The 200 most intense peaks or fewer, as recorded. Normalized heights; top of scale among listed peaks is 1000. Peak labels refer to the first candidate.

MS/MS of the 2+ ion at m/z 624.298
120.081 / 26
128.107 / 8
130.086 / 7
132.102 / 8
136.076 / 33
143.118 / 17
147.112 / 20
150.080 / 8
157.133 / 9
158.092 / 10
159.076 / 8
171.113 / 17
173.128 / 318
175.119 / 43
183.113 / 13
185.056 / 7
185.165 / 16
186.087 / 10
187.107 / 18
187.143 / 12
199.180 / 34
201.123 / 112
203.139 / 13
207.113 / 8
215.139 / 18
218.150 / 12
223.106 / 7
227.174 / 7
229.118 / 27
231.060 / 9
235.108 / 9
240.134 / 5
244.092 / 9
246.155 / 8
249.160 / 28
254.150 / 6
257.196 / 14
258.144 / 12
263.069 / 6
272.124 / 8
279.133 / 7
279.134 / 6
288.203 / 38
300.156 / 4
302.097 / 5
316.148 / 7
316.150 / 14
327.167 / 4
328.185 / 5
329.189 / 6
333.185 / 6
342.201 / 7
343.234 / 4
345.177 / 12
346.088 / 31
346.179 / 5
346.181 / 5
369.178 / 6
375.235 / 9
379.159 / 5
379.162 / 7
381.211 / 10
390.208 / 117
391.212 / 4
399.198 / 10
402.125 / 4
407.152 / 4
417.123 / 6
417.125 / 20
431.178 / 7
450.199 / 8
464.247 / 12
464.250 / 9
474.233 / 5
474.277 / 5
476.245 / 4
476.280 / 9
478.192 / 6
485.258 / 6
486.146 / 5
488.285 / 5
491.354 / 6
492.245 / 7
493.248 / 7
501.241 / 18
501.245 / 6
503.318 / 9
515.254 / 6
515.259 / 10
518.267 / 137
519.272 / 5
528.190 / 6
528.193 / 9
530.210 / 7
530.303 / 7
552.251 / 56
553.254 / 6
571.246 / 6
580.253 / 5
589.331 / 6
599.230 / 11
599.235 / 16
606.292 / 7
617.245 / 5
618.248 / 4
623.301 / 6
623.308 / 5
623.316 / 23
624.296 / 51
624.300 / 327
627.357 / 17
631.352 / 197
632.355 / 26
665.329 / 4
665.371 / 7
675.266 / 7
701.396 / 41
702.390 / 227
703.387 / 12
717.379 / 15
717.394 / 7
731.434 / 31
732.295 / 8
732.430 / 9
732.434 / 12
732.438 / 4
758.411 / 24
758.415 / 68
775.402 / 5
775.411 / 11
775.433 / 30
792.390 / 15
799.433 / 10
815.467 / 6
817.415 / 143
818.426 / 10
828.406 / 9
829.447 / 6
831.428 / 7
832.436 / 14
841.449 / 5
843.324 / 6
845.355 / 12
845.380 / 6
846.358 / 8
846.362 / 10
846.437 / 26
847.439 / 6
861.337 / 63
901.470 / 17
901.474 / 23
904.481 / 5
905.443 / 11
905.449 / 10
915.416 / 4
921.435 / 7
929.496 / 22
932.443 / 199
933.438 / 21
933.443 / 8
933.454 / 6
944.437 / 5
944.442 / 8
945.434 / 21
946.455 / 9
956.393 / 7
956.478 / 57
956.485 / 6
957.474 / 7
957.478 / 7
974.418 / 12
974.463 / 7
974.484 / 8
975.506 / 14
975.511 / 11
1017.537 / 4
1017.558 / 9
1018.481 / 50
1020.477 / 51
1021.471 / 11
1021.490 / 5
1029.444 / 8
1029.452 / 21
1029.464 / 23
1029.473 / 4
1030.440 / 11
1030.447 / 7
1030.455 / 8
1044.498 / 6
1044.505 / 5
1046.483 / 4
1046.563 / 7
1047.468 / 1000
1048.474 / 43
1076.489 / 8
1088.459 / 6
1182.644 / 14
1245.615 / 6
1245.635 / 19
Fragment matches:
y1 +R: 175.119
y2 +A: 246.155
y3 +S: 333.185
y4 +G: 390.208
y5 +Q: 518.267
y6 +L: 631.352
y7 +A: 702.390
y8 +D: 817.415
y9 +D: 932.443
y10 +D: 1047.468
b2 +SI: 201.123
b3 +D: 316.150
b4 +D: 431.178
b6 +DA: 617.245
y1-NH3: 158.092
y5-NH3: 501.241
y10-H2O: 1029.464
y10-NH3: 1030.440
b2-H2O: 183.113
b5-H2O: 528.193
b6-H2O: 599.230
a2: 173.128
precursor^2: 624.296
int(SA): 159.076
int(QG): 186.087
int(ID): 229.118
int(DD): 231.060
int(DAL): 300.156
int(DDA): 302.097
int(DDD): 346.088
int(DDDA): 417.125
y4+i: 391.212
y5+i: 519.272
b6+i: 618.248
y6+i: 632.355
y7+i: 703.387
y9+i: 933.438
y9+i: 933.443
y9+i: 933.454
y10+i: 1048.474
Top candidate: SIDDDALQGSAR
Confidence: 99%
PTMs: none
Theoretical neutral mass: 1246.5790 Da
Share of listed intensity explained: 57%
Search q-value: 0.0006
Organism: Schaalia odontolytica
Measured neutral mass: 1246.581 Da
Specificity: one end was not made by the enzyme

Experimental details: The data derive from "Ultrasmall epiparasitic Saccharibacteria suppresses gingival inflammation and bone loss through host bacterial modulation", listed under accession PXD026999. Organism of origin: Schaalia odontolytica. Experimental condition: material: cell wall; medium: brain heart infusion (BHI) broth; time: 24 h growth; extract: mutanolysin-released cell wall proteins. Protease: trypsin. The peptides were measured on Orbitrap Fusion.